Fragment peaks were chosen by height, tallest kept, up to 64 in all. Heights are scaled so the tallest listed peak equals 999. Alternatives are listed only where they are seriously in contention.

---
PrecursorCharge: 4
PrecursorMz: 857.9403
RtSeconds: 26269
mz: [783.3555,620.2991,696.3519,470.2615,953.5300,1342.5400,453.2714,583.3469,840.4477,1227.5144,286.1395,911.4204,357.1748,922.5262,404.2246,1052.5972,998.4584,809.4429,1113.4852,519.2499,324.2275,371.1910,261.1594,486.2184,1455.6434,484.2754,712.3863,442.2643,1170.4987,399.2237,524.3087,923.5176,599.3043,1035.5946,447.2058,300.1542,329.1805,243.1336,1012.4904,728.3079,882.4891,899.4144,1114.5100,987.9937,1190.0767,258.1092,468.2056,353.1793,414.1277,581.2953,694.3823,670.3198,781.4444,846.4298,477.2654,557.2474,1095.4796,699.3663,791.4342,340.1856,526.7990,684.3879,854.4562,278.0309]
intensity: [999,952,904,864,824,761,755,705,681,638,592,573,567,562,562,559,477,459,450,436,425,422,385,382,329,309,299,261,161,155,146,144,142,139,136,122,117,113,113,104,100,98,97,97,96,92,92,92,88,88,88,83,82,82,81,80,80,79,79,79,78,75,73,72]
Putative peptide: AVDALIEQLVPLLEAGDIIIDGGN(deam)SQYTDTQR
Conf.: 0.98
Modifications: deamidation on N24
Formula: C149H242N38O54
Monoisotopic mass: 3427.7359 Da
Mass error: -1.1 ppm
Measured neutral mass: 3427.732 Da
Peaks accounted for:
y(3) 404.2246
y(4) 519.2499
y(5) 620.2991
y(6) 783.3555
y(7) 911.4204
y(8) 998.4584
y(9) 1113.4852
y(9)(2+) 557.2474
y(10) 1170.4987
y(11) 1227.5144
y(12) 1342.5400
y(13) 1455.6434
y(13)(2+) 728.3079
b(3) 286.1395
b(4) 357.1748
b(5) 470.2615
b(6) 583.3469
b(7) 712.3863
b(8) 840.4477
b(9) 953.5300
b(10) 1052.5972
y(7)-18(2+) 447.2058
y(9)-18 1095.4796
b(7)-18 694.3823
a(4) 329.1805
a(5) 442.2643
a(7) 684.3879
int. IE 243.1336
int. EQ 258.1092
int. DAL 300.1542
int. PLL 324.2275
int. IEQ-18 353.1793
int. IEQ 371.1910
int. VDAL 399.2237
int. PLLE 453.2714
int. LIEQ 484.2754
int. PLLEA 524.3087

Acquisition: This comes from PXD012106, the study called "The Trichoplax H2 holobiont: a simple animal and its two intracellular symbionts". Source organism: Trichoplax sp. H2. Recorded for this sample: material: whole animals. Digest: trypsin. Spectra from Q Exactive, fragmentation method HCD.